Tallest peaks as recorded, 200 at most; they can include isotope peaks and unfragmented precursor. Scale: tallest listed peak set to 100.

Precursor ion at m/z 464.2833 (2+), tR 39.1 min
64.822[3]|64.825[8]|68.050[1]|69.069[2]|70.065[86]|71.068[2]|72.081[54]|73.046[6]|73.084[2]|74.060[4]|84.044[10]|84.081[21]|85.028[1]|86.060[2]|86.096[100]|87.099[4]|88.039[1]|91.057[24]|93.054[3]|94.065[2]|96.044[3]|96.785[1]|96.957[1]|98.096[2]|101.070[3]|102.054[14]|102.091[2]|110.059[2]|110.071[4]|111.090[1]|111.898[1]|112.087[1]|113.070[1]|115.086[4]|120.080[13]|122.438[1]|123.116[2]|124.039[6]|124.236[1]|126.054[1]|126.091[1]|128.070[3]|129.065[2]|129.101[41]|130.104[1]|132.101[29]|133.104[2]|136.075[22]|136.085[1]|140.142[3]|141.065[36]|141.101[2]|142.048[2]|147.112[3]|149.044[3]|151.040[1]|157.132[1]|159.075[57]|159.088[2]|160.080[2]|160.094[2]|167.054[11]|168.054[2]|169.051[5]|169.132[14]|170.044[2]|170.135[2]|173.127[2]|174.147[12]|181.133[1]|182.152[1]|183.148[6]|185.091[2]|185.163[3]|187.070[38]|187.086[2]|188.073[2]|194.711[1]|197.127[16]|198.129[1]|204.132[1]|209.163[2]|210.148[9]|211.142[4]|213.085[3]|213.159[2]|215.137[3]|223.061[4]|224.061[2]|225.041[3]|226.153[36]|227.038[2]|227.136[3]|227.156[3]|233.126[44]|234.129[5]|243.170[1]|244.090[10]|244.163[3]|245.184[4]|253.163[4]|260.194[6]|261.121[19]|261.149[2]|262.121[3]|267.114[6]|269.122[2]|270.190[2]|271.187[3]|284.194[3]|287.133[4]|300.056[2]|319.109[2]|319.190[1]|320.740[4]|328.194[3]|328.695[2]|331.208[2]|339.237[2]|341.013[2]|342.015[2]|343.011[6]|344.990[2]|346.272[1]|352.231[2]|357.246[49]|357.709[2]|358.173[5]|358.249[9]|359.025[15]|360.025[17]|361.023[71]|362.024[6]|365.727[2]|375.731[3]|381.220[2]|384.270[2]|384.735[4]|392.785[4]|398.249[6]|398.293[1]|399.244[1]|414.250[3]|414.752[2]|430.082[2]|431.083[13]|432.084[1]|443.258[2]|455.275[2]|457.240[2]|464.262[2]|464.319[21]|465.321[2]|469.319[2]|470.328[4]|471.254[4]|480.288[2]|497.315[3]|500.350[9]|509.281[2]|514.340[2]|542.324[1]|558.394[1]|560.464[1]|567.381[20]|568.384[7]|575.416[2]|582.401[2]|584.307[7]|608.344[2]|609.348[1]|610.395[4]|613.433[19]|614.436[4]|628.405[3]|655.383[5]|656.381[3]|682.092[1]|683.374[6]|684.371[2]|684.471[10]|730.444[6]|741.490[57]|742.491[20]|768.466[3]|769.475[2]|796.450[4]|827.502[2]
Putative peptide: GEGALRVLL, 0.99
Mods: none
Calculated monoisotopic mass: 926.5549 Da
Explained intensity: 33%
Cleavages seen: 7 of 8
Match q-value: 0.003
Organism: Homo sapiens
What each peak is:
132.10	y1
245.18	y2
500.35	y4
613.43	y5
684.47	y6
741.49	y7
187.07	b2
244.09	b3
584.31	b6
683.37	b7
159.08	a2
655.38	a7
455.28	p-H2O 2+
398.25	int(GALR)
72.08	immonium V
84.04	immonium E-H2O
86.10	immonium L/I
102.05	immonium E
112.09	immonium R-NH3
73.08	immonium V isotope
87.10	immonium L/I isotope
133.10	y1 isotope
160.08	a2 isotope
188.07	b2 isotope
614.44	y5 isotope
656.38	a7 isotope
684.37	b7 isotope
742.49	y7 isotope

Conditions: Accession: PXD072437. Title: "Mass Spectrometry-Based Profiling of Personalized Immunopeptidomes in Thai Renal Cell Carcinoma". Organism(s): Homo sapiens. Experimental condition: material: kidney tumour tissue; clinical group: renal cell carcinoma; extract: HLA class I immunopeptides (W6/32 immunoprecipitation); fraction: 6. No enzymatic digestion preceded the measurement of these peptides. The mass spectrometer used for acquisition was Q Exactive HF.